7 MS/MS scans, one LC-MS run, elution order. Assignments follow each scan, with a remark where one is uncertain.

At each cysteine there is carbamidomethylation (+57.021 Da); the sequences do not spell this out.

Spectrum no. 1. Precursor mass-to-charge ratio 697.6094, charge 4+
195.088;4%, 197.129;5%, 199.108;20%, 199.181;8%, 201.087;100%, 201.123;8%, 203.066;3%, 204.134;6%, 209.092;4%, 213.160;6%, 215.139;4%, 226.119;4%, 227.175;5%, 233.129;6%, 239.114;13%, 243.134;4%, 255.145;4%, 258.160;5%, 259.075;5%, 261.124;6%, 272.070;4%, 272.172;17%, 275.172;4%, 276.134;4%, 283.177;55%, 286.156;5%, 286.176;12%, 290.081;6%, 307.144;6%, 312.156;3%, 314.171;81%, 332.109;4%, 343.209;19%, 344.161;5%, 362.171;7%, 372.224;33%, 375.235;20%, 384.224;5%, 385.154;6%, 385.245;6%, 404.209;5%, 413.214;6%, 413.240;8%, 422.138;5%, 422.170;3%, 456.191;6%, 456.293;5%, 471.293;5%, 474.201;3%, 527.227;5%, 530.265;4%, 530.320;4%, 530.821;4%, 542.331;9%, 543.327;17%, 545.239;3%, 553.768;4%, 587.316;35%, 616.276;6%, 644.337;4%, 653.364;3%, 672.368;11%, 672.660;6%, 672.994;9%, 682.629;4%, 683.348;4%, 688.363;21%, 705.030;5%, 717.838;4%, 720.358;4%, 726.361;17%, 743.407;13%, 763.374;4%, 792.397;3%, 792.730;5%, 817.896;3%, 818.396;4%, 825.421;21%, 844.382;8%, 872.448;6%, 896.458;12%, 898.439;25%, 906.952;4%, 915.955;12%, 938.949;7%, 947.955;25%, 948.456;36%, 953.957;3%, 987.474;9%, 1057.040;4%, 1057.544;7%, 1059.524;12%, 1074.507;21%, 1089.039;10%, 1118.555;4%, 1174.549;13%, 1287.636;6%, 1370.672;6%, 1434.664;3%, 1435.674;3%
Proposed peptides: {"AEIVPTPGKPYTVM[Oxidation]IDYAHTPDSLR": "high, 99%"}
PTMs: oxidation on M14
Source protein: UDP-N-acetylmuramoyl-L-alanyl-D-glutamate--2,6-diaminopimelate ligase (murE, L7VS35)
Identified fragments:
* 197.129 = internal VP
* 199.108 = internal PT
* 201.087 = b2
* 201.123 = internal TV
* 203.066 = internal DS
* 213.160 = internal IV
* 215.139 = internal EI-CO
* 233.129 = internal PY-CO
* 239.114 = internal HT
* 243.134 = internal EI
* 261.124 = internal PY
* 283.177 = internal PGK
* 286.176 = a3
* 314.171 = b3
* 344.161 = internal PYT-H2O
* 362.171 = internal PYT
* 375.235 = y3
* 384.224 = internal TPGK
* 385.245 = a4
* 404.209 = y7-H2O++
* 413.214 = y7++
* 413.240 = b4
* 530.265 = y9++
* 587.316 = y5
* 644.337 = internal PGKPYT
* 688.363 = y6
* 717.838 = y12++
* 726.361 = y19+++
* 792.397 = y21+++
* 792.730 = y21+++ 13C
* 817.896 = y14++
* 818.396 = y14++ 13C
* 825.421 = y7
* 896.458 = y8
* 915.955 = y16-CH4SO++
* 938.949 = y16-H2O++
* 947.955 = y16++
* 948.456 = y16++ 13C
* 1057.040 = y19-CH4SO++
* 1057.544 = y19-CH4SO++ 13C
* 1059.524 = y9
* 1089.039 = y19++
* 1174.549 = y10
* 1287.636 = y11
* 1370.672 = y12-CH4SO
* 1434.664 = y12
* 1435.674 = y12 13C

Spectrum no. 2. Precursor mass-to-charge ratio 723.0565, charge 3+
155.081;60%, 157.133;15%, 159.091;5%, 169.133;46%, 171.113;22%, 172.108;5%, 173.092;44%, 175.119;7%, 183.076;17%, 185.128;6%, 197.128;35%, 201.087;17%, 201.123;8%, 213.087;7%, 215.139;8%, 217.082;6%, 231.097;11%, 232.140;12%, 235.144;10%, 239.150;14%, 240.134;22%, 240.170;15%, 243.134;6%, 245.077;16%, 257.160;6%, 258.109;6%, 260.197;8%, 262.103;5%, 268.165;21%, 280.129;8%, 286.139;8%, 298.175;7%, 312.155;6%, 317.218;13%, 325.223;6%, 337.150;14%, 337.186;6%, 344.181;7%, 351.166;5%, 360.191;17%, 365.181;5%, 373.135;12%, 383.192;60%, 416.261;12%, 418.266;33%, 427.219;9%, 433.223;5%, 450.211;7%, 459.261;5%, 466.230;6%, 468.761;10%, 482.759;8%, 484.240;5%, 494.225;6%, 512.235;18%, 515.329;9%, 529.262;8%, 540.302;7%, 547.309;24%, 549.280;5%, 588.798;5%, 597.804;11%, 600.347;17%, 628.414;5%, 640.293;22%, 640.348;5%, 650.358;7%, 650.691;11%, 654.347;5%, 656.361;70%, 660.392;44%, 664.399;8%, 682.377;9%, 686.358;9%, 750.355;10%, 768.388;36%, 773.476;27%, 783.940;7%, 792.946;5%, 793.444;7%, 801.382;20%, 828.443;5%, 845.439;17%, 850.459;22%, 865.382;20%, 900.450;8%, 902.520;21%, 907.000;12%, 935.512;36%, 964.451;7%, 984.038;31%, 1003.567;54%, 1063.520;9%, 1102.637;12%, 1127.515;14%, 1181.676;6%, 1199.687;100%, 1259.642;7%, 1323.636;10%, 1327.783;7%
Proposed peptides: {"EAPGLDEQKPVTEILETGIK": "high, 99%"}
PTMs: none
Source protein: ATP synthase subunit beta (atpD, A3DIM9)
Identified fragments:
* 173.092 = a2
* 183.076 = b2-H2O
* 201.087 = b2
* 201.123 = y4-NH3++
* 260.197 = y2
* 268.165 = internal PGL
* 280.129 = b3-H2O
* 286.139 = internal GLD
* 298.175 = internal PVT
* 317.218 = y3
* 325.223 = internal KPV
* 337.150 = b4-H2O
* 344.181 = internal TEI
* 373.135 = internal DEQ
* 383.192 = internal PGLD
* 418.266 = y4
* 427.219 = internal PVTE
* 512.235 = internal PGLDE
* 540.302 = internal PVTEI
* 547.309 = y5
* 600.347 = y11++
* 640.293 = internal PGLDEQ
* 656.361 = y18+++
* 660.392 = y6
* 664.399 = y12++
* 773.476 = y7
* 783.940 = y14-H2O++
* 792.946 = y14++
* 793.444 = y14++ 13C
* 850.459 = y15++
* 902.520 = y8
* 907.000 = y16++
* 935.512 = y17++
* 984.038 = y18++
* 1003.567 = y9
* 1102.637 = y10
* 1181.676 = y11-H2O
* 1199.687 = y11
* 1327.783 = y12
Apparently also in the isolation window: VAVTDPVYPVYVDSNVM[Oxidation]AGR (3+, m/z 723.36): b2 171.113, y1 175.119, y2 232.140, y4 450.211, y5 549.280, b7 682.377, y7 750.355, b8 845.439, y8 865.382, y9 964.451, y10 1127.515, y12 1323.636

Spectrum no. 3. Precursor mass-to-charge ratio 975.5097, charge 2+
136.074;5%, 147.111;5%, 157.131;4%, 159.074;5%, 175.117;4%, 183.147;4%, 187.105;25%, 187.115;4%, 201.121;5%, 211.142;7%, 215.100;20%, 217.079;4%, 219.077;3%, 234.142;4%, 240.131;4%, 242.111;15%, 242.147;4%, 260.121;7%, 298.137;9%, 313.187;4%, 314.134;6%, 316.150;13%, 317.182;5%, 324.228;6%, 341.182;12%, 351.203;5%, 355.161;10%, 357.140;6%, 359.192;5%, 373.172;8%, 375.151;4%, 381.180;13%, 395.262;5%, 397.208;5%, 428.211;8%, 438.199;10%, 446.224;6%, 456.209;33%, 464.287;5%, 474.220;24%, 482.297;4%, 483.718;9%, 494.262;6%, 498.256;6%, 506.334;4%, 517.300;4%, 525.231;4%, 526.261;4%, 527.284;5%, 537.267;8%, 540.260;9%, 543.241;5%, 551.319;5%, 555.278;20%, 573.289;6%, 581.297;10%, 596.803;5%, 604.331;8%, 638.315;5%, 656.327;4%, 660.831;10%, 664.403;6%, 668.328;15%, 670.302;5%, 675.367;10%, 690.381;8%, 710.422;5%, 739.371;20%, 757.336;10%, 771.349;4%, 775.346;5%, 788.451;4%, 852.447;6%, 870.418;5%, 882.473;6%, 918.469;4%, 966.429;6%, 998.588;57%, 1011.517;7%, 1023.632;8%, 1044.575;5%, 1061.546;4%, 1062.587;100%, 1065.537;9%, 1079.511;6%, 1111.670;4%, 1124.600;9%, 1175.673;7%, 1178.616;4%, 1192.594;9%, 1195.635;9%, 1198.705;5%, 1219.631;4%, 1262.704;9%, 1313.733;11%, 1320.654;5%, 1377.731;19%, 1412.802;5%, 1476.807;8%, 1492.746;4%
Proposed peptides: {"DVTGTVDSIPLIASSIM[Oxidation]SK": "high, 99%"}
PTMs: oxidation on M17
Source protein: Pyrimidine-nucleoside phosphorylase (Cthe_0678, A3DD84)
Identified fragments:
* 147.111 = y1
* 187.105 = a2
* 215.100 = b2
* 234.142 = y2
* 298.137 = b3-H2O
* 316.150 = b3
* 317.182 = y3-CH4SO
* 324.228 = internal IPL
* 355.161 = b4-H2O
* 359.192 = internal VTGT
* 373.172 = b4
* 381.180 = y3
* 446.224 = a5
* 456.209 = b5-H2O
* 474.220 = b5
* 482.297 = internal PLIAS
* 494.262 = y4
* 517.300 = y5-CH4SO
* 555.278 = b6-H2O
* 573.289 = b6
* 581.297 = y5
* 604.331 = y6-CH4SO
* 668.328 = y6
* 670.302 = b7-H2O
* 675.367 = y7-CH4SO
* 739.371 = y7
* 757.336 = b8-H2O
* 775.346 = b8
* 788.451 = y8-CH4SO
* 852.447 = y8
* 870.418 = b9-H2O
* 998.588 = y10-CH4SO
* 1044.575 = y10-H2O
* 1062.587 = y10
* 1111.670 = y11-CH4SO
* 1175.673 = y11
* 1198.705 = y12-CH4SO
* 1262.704 = y12
* 1313.733 = y13-CH4SO
* 1377.731 = y13
* 1412.802 = y14-CH4SO
* 1476.807 = y14
Apparently also in the isolation window: TDNPTDLAIEGDGFFIVK (2+, m/z 976.49): y4 506.334, y6 710.422, y8 882.473, y9 1011.517, y10 1124.600, y11 1195.635

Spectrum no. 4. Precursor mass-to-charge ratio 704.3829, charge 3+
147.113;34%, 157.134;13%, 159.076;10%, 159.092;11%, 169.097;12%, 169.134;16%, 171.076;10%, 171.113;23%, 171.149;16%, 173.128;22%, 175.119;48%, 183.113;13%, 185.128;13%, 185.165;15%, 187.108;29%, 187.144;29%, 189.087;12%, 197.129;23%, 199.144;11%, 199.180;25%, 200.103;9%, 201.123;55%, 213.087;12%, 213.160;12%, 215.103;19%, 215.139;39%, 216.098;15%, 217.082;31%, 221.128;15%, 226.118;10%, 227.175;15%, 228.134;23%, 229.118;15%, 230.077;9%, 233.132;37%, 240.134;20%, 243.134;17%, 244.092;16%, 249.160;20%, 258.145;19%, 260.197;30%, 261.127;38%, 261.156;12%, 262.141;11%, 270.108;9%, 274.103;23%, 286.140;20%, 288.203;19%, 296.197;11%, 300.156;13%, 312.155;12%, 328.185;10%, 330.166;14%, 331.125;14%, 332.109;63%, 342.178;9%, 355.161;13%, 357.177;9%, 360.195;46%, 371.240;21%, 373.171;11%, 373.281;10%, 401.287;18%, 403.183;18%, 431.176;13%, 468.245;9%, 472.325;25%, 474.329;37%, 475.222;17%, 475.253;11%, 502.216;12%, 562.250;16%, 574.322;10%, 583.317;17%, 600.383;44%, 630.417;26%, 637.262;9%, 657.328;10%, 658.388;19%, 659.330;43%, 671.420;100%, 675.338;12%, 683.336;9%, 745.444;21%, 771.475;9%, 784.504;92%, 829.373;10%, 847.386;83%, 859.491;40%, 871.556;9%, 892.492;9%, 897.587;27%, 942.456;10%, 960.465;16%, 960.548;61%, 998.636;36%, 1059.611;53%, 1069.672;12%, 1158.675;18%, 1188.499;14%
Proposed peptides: unknown

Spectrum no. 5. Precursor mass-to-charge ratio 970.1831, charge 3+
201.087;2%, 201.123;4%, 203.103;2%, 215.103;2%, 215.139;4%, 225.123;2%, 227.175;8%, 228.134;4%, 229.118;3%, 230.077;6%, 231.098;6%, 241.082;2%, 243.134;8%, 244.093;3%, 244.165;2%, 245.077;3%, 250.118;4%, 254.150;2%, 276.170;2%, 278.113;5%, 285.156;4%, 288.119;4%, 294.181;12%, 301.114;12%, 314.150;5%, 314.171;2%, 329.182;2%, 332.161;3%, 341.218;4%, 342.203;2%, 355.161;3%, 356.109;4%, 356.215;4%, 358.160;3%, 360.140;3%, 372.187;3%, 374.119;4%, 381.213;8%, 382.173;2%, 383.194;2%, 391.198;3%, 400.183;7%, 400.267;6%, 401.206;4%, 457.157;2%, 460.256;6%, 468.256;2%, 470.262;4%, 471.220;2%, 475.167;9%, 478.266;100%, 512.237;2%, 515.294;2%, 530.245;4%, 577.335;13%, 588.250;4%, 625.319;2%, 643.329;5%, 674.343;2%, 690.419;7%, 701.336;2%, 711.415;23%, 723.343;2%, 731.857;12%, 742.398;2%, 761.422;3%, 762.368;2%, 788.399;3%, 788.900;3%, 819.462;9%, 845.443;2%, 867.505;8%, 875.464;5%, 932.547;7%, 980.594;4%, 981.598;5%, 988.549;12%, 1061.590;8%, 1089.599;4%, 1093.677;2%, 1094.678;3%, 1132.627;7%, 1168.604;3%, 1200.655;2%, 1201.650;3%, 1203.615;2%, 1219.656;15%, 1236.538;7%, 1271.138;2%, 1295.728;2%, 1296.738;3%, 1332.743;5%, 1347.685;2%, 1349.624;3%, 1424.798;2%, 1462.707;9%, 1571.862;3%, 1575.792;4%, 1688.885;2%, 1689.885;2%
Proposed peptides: unknown

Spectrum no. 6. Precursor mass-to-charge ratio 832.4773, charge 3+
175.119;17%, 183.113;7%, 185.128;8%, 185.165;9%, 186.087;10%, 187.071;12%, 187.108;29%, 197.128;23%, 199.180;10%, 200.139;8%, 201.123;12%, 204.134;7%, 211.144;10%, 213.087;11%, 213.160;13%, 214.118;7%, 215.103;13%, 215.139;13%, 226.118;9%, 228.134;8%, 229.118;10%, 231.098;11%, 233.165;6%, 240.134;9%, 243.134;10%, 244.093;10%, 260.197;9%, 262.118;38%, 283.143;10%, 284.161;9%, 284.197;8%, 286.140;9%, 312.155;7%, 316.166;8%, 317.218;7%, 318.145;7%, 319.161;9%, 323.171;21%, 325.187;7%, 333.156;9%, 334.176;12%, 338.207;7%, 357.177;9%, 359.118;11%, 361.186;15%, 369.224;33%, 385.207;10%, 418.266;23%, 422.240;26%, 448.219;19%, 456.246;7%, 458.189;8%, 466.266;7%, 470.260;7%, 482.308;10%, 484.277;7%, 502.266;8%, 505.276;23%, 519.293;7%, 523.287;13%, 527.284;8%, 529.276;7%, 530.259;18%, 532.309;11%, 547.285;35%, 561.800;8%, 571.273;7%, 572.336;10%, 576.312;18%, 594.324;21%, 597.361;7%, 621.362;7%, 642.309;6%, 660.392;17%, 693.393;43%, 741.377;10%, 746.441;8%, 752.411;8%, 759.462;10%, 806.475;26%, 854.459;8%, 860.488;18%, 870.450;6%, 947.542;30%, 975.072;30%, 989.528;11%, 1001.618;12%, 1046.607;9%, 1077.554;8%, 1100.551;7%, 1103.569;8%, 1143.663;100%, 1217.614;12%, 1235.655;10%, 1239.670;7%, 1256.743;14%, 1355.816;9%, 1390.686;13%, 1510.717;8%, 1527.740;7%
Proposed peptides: {"SVFNVPPQVTAVLPVSTVLETGIK": "high, 99%"}
PTMs: none
Source protein: ATP synthase subunit beta (atpD, B5Y831)
Identified fragments:
* 187.108 = b2
* 201.123 = y4-NH3++
* 260.197 = y2
* 284.161 = internal PVS
* 284.197 = internal AVL
* 316.166 = b3-H2O
* 317.218 = y3
* 323.171 = internal PPQ
* 325.187 = internal PQV
* 334.176 = b3
* 361.186 = internal VFN
* 385.207 = internal PVST
* 418.266 = y4
* 422.240 = internal VPPQ
* 448.219 = b4
* 484.277 = internal PVSTV
* 519.293 = a5
* 523.287 = internal PPQVT
* 529.276 = b5-H2O
* 530.259 = b5-NH3
* 547.285 = b5
* 572.336 = y11++
* 594.324 = internal PPQVTA
* 597.361 = internal PVSTVL
* 660.392 = y6
* 759.462 = y7
* 947.542 = y9
* 975.072 = y19++
* 1046.607 = y10
* 1143.663 = y11
* 1239.670 = b12
* 1256.743 = y12
* 1355.816 = y13

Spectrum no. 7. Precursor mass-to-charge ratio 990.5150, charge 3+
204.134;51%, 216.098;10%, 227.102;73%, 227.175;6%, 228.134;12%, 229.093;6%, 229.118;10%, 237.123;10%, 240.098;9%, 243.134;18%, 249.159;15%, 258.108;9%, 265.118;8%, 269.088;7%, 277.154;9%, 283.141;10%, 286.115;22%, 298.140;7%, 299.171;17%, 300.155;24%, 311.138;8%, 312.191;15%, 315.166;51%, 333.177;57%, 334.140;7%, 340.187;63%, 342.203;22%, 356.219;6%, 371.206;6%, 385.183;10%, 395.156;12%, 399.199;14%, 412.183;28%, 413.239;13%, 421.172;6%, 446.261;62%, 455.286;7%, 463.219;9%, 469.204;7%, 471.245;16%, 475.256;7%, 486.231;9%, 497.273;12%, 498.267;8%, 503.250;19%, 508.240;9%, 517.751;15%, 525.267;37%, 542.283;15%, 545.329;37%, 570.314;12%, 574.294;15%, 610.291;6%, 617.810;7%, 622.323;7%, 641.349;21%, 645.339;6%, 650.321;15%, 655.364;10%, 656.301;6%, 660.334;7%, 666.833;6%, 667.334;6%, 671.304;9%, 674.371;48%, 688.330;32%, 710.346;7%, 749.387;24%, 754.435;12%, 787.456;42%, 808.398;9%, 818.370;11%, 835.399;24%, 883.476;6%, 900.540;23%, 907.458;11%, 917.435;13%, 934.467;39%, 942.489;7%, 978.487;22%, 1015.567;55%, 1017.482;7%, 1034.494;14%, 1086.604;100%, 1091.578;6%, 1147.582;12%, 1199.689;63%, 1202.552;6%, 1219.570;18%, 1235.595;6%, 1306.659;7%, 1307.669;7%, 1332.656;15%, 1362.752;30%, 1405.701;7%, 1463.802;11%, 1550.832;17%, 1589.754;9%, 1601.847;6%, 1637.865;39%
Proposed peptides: {"NAPEIYFVGNNISSTYIADLLEVIEGK": "high, 99%"}
PTMs: none
Source protein: Glucose-6-phosphate isomerase (pgi, A3DBX9)
Identified fragments:
* 204.134 = y2
* 227.102 = internal PE
* 227.175 = internal LL
* 228.134 = internal NI
* 229.093 = internal NN
* 229.118 = internal DL
* 237.123 = internal TY-CO
* 243.134 = internal EI
* 249.159 = internal IY-CO
* 265.118 = internal TY
* 277.154 = internal IY
* 283.141 = b3
* 286.115 = internal GNN
* 298.140 = internal APE
* 300.155 = internal IAD
* 311.138 = internal YF
* 315.166 = y3-H2O
* 333.177 = y3
* 340.187 = internal PEI
* 342.203 = internal DLL
* 356.219 = internal LLE
* 385.183 = internal VGNN
* 395.156 = b4-NH3
* 399.199 = internal GNNI
* 412.183 = b4
* 413.239 = internal IADL
* 446.261 = y4
* 455.286 = internal LLEV
* 463.219 = internal YIAD
* 471.245 = internal DLLE
* 497.273 = a5
* 503.250 = internal PEIY
* 508.240 = b5-NH3
* 525.267 = b5
* 545.329 = y5
* 650.321 = internal PEIYF
* 660.334 = a6
* 671.304 = b6-NH3
* 674.371 = y6
* 688.330 = b6
* 749.387 = internal PEIYFV
* 787.456 = y7
* 818.370 = b7-NH3
* 835.399 = b7
* 900.540 = y8
* 917.435 = b8-NH3
* 934.467 = b8
* 1015.567 = y9
* 1086.604 = y10
* 1199.689 = y11
* 1202.552 = b11-NH3
* 1219.570 = b11
* 1332.656 = b12
* 1362.752 = y12
* 1463.802 = y13
* 1550.832 = y14
* 1589.754 = b15-H2O
* 1637.865 = y15

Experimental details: Sample details: organism: SEM1b microbial consortium (Ruminiclostridium thermocellum, Coprothermobacter proteolyticus, Methanothermobacter thermautotrophicus and others); material: cells from culture; medium: spruce cellulose medium; time: 23 h. Enzymatic digestion was performed using trypsin. Acquired on Q Exactive with HCD.